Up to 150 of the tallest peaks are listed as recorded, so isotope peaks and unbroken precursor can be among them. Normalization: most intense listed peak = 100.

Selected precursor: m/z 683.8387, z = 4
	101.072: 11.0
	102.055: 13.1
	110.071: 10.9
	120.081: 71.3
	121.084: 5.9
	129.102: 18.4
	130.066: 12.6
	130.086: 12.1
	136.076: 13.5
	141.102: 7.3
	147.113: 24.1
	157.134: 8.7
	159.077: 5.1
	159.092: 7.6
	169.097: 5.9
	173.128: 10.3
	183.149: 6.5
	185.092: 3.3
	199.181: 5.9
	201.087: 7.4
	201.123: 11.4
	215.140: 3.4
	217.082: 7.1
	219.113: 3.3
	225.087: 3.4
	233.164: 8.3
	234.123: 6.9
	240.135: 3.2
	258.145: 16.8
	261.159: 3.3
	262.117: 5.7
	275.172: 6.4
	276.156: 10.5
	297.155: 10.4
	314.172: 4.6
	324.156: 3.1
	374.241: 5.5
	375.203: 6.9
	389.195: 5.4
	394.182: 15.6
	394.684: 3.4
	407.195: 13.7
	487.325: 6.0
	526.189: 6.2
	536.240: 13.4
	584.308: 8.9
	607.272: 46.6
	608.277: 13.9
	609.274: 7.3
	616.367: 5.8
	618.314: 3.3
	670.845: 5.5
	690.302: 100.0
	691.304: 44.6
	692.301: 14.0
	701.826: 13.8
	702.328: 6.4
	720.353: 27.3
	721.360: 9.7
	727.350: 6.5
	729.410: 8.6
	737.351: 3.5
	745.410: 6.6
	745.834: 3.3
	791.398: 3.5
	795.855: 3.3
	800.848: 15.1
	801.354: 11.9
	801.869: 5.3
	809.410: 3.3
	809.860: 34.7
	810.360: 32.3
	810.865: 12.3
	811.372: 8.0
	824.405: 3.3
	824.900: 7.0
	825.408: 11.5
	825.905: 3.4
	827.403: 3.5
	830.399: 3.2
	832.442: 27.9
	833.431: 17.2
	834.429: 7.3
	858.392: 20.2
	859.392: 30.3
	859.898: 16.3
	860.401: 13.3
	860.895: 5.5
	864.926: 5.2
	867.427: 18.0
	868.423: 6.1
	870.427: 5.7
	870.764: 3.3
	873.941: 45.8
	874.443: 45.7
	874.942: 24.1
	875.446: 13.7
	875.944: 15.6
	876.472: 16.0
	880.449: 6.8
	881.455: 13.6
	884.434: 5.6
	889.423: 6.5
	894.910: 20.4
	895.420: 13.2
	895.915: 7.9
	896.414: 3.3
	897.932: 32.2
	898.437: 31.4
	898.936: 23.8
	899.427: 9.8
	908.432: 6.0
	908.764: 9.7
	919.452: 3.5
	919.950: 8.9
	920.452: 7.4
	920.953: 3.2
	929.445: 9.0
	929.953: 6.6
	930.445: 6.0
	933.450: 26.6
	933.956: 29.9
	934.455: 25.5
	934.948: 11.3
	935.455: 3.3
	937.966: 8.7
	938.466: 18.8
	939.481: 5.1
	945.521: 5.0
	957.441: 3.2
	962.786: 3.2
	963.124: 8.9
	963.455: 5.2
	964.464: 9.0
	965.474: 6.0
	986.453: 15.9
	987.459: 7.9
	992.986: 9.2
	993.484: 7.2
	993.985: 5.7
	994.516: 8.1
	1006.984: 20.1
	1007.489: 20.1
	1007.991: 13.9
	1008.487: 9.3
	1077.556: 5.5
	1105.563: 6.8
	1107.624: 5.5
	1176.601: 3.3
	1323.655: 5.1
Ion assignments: y1 +K 147.11; y2 +E 276.16; y3 +M 407.20; y4 +E 536.24; y5 +A 607.27; y6 +L 720.35; y7 +F 867.43; y8 +A 938.47; y14 2+ 825.41; y15 2+ +P 873.94; y16 2+ +Q 937.97; b3 +RMT 389.20; b5 +WD 690.30; b6 2+ +P 394.18; b7 +A 858.39; b8 +Q 986.45; b15 2+ 897.93; b16 2+ +A 933.45; b17 2+ +F 1006.98; y1-H2O 129.10; y1-NH3 130.09; y2-H2O 258.15; y2-NH3 2+ 130.07; y15-H2O 2+ 864.93; y16-NH3 2+ 929.45; b14-H2O 2+ 824.41; b14-NH3 2+ 824.90; b15-NH3 2+ 889.42; a7 830.40; int PA-CO 141.10; int PA 169.10; int EA 201.09; int LT 215.14; int AF 219.11; int FL-CO 233.16; int FL 261.16; int PAQ 297.16; int LAE 314.17; imm Q 101.07; imm E 102.06; imm F 120.08; imm W 159.09; imm F iso1 121.08; b6 2+ iso1 394.68; y5 iso1 608.28; b5 iso1 691.30; b5 iso2 692.30; y6 iso1 721.36; y14 2+ iso1 825.91; y7 iso1 868.42; y15 2+ iso1 874.44; y15 2+ iso2 874.94; y15 2+ iso3 875.45; b15 2+ iso1 898.44; b15 2+ iso2 898.94; y16-NH3 2+ iso1 929.95; b16 2+ iso1 933.96; b16 2+ iso2 934.46; b8 iso1 987.46; b17 2+ iso1 1007.49; b17 2+ iso2 1007.99; b17 2+ iso3 1008.49
Peptide: RMTWDPAQPPRDLTEAFLAEMEK
Posterior probability: 0.99
Modified residues: none | Elemental formula: C120H186N32O37S2 | Calculated monoisotopic mass: 2731.3098 Da | Explained intensity: 59% | Protein: Cytochrome P450 2D6 (CYP2D6, P10635) | Residues: 259-281 | Species: Homo sapiens | Neutral mass: 2731.326 Da

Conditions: Sample source (organism): Homo sapiens. Sample conditions: method: Q Exactive, LC-MS/MS. Ions fragmented via HCD.